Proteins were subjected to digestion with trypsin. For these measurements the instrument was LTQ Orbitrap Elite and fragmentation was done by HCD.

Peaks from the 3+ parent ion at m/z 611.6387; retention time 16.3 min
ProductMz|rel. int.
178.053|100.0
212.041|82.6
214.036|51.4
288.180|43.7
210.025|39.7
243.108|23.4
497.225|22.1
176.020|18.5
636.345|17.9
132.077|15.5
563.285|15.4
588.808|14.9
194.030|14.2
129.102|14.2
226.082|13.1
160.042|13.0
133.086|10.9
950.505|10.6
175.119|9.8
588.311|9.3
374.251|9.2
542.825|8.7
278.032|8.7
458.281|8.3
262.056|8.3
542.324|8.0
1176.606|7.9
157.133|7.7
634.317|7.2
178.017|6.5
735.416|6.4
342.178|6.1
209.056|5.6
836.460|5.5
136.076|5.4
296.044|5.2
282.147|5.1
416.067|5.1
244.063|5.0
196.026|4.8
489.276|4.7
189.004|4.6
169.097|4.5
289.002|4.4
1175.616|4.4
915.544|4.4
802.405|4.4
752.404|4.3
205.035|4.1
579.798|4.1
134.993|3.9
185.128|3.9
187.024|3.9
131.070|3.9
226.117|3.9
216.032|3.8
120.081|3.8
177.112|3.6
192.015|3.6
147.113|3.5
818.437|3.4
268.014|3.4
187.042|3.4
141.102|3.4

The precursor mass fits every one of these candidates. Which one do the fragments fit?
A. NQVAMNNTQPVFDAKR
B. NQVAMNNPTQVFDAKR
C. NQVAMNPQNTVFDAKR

C

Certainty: confident
Peak assignments: 243.108 b2; 636.345 y5; 226.082 b2-17; 950.505 y8; 175.119 y1; 588.311 y10(2+); 374.251 y3; 735.416 y6; 342.178 b3; 836.460 y7; 489.276 y4; 1175.616 y10; 579.798 y10-17(2+); 120.081 imm F